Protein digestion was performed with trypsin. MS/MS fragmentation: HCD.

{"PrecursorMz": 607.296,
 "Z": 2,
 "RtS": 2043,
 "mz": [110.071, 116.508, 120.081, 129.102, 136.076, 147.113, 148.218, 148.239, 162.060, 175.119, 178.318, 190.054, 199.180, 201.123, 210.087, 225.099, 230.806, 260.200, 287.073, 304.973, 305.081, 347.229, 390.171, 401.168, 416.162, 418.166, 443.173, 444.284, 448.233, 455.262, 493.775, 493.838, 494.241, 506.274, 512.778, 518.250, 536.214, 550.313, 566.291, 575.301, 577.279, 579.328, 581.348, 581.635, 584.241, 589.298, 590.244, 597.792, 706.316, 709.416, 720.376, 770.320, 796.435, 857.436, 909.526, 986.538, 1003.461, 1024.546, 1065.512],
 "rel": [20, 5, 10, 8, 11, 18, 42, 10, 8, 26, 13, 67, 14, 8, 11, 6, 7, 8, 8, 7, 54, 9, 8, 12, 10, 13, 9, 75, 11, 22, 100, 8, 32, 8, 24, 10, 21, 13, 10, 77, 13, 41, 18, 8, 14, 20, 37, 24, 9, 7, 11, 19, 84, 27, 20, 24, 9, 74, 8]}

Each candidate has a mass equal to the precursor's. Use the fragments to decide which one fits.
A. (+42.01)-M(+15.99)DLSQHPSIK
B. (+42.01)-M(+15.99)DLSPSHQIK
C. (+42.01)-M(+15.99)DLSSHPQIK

(+42.01)-M(+15.99)DLSQHPSIK (A).

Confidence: 99%
Peak annotations: imm H 110.07; y1-18 129.10; y1 147.11; a1 162.06; b1 190.05; int. LS 201.12; y2 260.20; b2-18 287.07; b2 305.08; y3 347.23; a3 390.17; b3 418.17; y4 444.28; y8^2 455.26; y9^2 512.78; prec-64^2 575.30; y5 581.35; b6-64 706.32; b6 770.32; y7 796.44; y8 909.53; y9 1024.55